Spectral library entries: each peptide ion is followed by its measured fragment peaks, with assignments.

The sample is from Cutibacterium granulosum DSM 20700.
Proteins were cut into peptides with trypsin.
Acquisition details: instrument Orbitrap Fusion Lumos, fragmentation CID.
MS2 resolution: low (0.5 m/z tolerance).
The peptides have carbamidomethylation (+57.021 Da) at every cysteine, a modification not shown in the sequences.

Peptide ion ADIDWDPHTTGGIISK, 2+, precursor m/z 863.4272
1010.6:100[y10] 751.0:45 1011.7:42[y10 isotope] 716.3:38[b6] 770.6:22[y14 2+] 388.2:14
1125.6:14[y11] 717.3:14[b6 isotope] 601.3:13[b5] 1012.6:13 1500.8:12 768.5:12
656.5:11[y12 2+] 675.4:11[y7] 574.4:10[y6] 855.1:10 776.5:10[y8] 1426.8:9[y13]
1339.6:9 415.3:9[b4] 530.3:8 722.4:8 488.3:8 1126.8:8[y11 isotope]
992.6:7[y10-H2O] 1493.7:7 301.2:7 347.3:7[y3] 501.3:6 603.2:6
302.3:6 993.8:6 573.2:6 602.2:6[b5 isotope] 1427.7:6[y13 isotope] 1492.7:5[b14]
505.8:5[y10 2+] 1380.7:5 1113.5:5 556.3:5[y6-H2O] 714.2:4 1153.6:4
698.2:4 1311.8:4[y12] 1152.5:4[b10] 1053.6:4 517.2:3 905.6:3
1379.7:3[b13] 531.2:3 417.1:3 733.4:3 699.8:3 1096.4:3
1052.6:3 373.1:3 771.4:3 1051.6:3[b9] 389.3:3 769.6:3
1211.8:3 846.4:3 512.1:3 1501.6:3 778.6:3 729.1:2
834.6:2 1312.7:2[y12 isotope] 1232.7:2 950.6:2[b8] 758.4:2[y8-H2O] 1028.4:2
584.4:2 583.0:2 777.5:2[y8 isotope] 1340.7:2 445.2:2 1562.9:2
518.4:2 761.9:2 782.8:2 913.8:2 935.6:2 599.1:2
502.2:2 1033.4:2[b9-H2O] 961.6:2 567.2:2 845.4:2 587.1:2
665.4:2 344.2:2 646.3:2 689.3:2 1108.6:2[y11-NH3] 1313.4:2
329.4:2 1443.9:2 831.4:2 821.4:2
ID confidence: 99%